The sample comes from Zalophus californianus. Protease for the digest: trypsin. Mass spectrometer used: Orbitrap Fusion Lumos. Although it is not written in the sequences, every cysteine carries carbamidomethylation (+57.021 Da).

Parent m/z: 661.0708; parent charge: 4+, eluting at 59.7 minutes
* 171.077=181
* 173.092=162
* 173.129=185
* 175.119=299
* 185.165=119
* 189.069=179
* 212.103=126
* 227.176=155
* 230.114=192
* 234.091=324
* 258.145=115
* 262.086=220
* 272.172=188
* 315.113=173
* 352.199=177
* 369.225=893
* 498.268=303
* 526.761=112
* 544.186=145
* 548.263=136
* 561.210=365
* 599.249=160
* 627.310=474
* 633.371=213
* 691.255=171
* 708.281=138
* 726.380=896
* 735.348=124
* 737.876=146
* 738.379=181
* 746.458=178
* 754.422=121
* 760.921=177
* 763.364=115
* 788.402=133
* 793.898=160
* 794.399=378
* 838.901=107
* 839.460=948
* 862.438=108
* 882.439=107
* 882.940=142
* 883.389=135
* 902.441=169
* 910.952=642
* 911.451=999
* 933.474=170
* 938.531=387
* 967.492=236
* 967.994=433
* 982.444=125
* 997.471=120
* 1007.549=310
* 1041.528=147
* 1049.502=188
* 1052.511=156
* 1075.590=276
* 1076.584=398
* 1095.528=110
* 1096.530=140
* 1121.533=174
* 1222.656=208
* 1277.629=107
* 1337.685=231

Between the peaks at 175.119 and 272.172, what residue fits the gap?
The difference is 97.053, which corresponds to proline (P), residue mass 97.053.

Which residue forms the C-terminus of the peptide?
It is arginine (R).

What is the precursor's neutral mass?
Evaluating 4 × (m/z − 1.00728) gives 2640.254 Da.

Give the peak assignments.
[(175.12, "y1 +R"), (272.17, "y2 +P"), (369.23, "y3 +P"), (498.27, "y4 +E"), (627.31, "y5 +E"), (726.38, "y6 +V"), (839.46, "y7 +I"), (938.53, "y8 +V"), (1075.59, "y9 +H"), (1222.66, "y10 +F"), (1337.69, "y11 +D"), (737.88, "y12 2+ +H"), (788.40, "y13 2+ +T"), (882.44, "y15 2+ +ST"), (910.95, "y16 2+ +G"), (967.49, "y17 2+ +L"), (262.09, "b2 +CT"), (561.21, "b5 +ANN"), (708.28, "b6 +F"), (352.20, "y3-NH3"), (902.44, "y16-NH3 2+"), (315.11, "b3-H2O"), (544.19, "b5-NH3"), (691.26, "b6-NH3"), (234.09, "a2"), (173.09, "int TA"), (258.15, "int LGS"), (738.38, "y12 2+ iso1"), (882.94, "y15 2+ iso1"), (911.45, "y16 2+ iso1"), (967.99, "y17 2+ iso1")]

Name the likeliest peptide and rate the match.
CTANNFLGSTTHDFHVIVEEPPR (99%)

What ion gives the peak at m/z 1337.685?
m/z 1337.685, ion y11, the last 11 residues (DFHVIVEEPPR), charge 1+.

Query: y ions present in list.
y1, y2, y3, y4, y5, y6, y7, y8, y9, y10, y11, y12, y13, y15, y16 and y17.

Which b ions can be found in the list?
b2, b5 and b6.